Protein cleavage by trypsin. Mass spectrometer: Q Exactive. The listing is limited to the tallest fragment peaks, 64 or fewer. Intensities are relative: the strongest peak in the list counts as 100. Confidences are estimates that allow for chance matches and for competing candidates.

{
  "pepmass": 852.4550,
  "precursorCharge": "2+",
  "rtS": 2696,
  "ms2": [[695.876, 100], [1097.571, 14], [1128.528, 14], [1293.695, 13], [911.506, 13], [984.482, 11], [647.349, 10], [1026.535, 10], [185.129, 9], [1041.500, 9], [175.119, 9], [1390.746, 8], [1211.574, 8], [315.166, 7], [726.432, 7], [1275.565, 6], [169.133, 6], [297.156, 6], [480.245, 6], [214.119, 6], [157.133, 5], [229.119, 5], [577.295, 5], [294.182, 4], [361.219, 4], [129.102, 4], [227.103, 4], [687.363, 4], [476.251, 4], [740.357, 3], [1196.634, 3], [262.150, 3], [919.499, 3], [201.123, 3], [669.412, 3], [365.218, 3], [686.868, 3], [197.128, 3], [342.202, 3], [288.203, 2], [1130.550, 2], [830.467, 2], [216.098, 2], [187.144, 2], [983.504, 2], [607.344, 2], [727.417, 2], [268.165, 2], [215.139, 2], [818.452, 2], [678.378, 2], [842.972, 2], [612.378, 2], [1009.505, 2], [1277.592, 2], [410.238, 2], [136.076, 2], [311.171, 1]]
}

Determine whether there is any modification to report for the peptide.
No modifications to list.

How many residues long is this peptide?
Residues: 17.

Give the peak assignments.
175.12 -> y1, 288.20 -> y2, 612.38 -> y5, 726.43 -> y7, 911.51 -> y9, 1026.54 -> y10, 1097.57 -> y11, 1196.63 -> y12, 1293.70 -> y13, 647.35 -> y13^2, 1390.75 -> y14, 695.88 -> y14^2, 185.13 -> b2, 607.34 -> b6, 678.38 -> b7, 1009.51 -> y10-NH3, 686.87 -> y14-H2O^2, 687.36 -> y14-NH3^2, 157.13 -> a2, 169.13 -> internal PV-CO, 197.13 -> internal PV, 227.10 -> internal EP, 268.17 -> internal PVA, 294.18 -> internal PPV, 365.22 -> internal PPVA, 480.25 -> internal PPVAD

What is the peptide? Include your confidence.
LAEPPVADGQGGPNLLR
Confidence in the match: 0.99
Likely interfering peptide: VNTLM(+15.99)SGPFYTDVSR (2+), giving 214.12 -> b2, 262.15 -> y2, 315.17 -> b3, 361.22 -> y3, 577.30 -> y5, 740.36 -> y6, 984.48 -> y8, 1041.50 -> y9, 1128.53 -> y10, 1275.57 -> y11